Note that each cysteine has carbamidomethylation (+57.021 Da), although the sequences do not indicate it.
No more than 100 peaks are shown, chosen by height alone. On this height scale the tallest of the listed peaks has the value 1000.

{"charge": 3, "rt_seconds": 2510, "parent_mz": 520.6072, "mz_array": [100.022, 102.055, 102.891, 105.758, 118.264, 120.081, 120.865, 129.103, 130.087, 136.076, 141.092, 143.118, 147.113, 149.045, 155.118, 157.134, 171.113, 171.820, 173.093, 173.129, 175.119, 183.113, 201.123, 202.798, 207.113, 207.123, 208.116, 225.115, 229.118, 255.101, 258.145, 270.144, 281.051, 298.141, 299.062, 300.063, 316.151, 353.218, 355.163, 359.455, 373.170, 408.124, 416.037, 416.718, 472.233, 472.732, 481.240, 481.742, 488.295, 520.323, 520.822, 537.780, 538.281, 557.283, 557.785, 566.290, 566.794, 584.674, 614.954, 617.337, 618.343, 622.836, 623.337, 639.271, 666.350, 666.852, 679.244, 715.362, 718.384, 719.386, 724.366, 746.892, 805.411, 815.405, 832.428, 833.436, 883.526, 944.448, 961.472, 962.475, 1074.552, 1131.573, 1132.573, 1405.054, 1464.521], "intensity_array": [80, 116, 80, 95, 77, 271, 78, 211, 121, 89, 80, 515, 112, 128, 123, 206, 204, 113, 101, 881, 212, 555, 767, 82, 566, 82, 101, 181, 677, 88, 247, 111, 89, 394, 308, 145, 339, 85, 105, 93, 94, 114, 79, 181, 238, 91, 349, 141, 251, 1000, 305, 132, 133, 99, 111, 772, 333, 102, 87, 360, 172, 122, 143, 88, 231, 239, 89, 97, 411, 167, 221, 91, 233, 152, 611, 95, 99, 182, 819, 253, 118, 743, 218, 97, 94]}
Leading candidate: LDSLGDGRGSGVLWK (prob. 0.90)
Mods: none | Calculated mass: 1558.8104 Da | Error: -6.8 ppm | Intensity explained: 33% | Bond coverage: 6 of 14 | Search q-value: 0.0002 | Observed mass: 1558.800 Da
Assignments: [(566.290, "y11++"), (201.123, "a2"), (1131.573, "y11"), (229.118, "b2"), (298.141, "b3-H2O"), (316.151, "b3"), (566.794, "y11++ 13C"), (258.145, "internal-SLG"), (666.852, "y13++ 13C"), (666.350, "y13++"), (1132.573, "y11 13C"), (129.103, "y1-H2O"), (623.337, "y12++ 13C"), (538.281, "y10++ 13C"), (537.780, "y10++"), (622.836, "y12++"), (130.087, "y1-NH3"), (1074.552, "y10"), (147.113, "y1"), (557.785, "b12++"), (557.283, "y11-H2O++"), (715.362, "y14-NH3++"), (373.170, "internal-DSLG")]

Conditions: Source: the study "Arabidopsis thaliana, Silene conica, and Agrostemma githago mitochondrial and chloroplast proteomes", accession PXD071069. Recorded for this sample: organism: Arabidopsis thaliana; strain: Col-0; material: purified chloroplasts from rosette leaves; time: about 9 weeks after sowing; medium: potting mix, short day (10 h light); extract: PreOmics iST lysis, S-trap tryptic digest. The protease used was trypsin. The peptide ions were fragmented by HCD; the mass spectrometer was Q Exactive HF.